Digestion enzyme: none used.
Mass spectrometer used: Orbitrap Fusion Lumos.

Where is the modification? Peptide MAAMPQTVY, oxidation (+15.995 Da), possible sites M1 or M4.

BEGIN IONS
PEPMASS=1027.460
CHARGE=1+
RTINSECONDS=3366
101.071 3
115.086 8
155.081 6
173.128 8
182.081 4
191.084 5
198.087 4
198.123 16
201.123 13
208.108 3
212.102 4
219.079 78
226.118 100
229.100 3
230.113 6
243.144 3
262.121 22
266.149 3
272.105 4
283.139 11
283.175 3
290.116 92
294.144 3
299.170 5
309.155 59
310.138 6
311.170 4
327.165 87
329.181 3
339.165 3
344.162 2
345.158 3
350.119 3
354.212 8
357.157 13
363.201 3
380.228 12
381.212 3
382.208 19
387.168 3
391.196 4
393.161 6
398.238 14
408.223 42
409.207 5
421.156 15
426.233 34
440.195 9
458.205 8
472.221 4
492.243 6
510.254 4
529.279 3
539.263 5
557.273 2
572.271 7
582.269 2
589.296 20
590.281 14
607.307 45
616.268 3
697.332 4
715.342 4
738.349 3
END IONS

The position is M1, as in M[+15.9949]AAMPQTVY. Take b2 at 219.079, b3 at 290.116 and y6 at 738.349: this evidence fits M1 and not M4.

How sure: 0.98
Labelled peaks: imm(Q) (101.071), b2-CH4SO (155.081), y1 (182.081), a2 (191.084), b2 (219.079), b3-CH4SO (226.118), a3 (262.121), b3 (290.116), PQT-H2O internal (309.155), QTV-H2O internal (311.170), PQT internal (327.165), QTV internal (329.181), b4-CH4SO (357.157), a4 (393.161), b4 (421.156), PQTV internal (426.233), MPQT internal (458.205), y4-H2O (492.243), y4 (510.254), b6-CH4SO (582.269), y5-H2O (589.296), y5-NH3 (590.281), y5 (607.307), y6 (738.349)